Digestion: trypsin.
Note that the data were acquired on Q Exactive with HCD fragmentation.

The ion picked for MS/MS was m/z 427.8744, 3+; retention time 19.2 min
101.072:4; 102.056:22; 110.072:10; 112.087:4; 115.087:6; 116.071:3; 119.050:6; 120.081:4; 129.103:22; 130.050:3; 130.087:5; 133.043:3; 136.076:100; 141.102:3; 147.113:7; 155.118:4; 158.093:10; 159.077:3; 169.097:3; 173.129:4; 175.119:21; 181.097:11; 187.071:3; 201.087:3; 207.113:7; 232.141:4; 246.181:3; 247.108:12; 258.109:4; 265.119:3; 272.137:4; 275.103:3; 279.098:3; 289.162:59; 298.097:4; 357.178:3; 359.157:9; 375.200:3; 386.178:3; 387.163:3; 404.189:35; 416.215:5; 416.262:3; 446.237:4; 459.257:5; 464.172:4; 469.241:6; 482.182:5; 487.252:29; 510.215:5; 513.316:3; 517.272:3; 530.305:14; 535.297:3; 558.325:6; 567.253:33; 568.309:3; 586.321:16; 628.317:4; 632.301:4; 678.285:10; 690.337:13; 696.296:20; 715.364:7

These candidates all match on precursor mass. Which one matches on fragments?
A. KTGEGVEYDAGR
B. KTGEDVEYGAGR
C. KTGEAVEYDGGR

Answer: C
Matched b and y ions: 3 for A, 3 for B and 10 for C.

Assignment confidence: very strong, 99%
What each peak is: 175.12 y1; 232.14 y2; 289.16 y3; 404.19 y4; 567.25 y5; 696.30 y6; 416.22 b4; 487.25 b5; 586.32 b6; 715.36 b7; 158.09 y1-NH3; 272.14 y3-NH3; 386.18 y4-H2O; 387.16 y4-NH3; 678.29 y6-H2O; 469.24 b5-H2O; 568.31 b6-H2O; 459.26 a5; 558.33 a6; 159.08 internal-TG; 187.07 internal-GE; 201.09 internal-EA; 258.11 internal-GEA; 279.10 internal-YD; 357.18 internal-GEAV; 359.16 internal-TGEA; 102.06 Imm-E; 112.09 Imm-R-NH3; 136.08 Imm-Y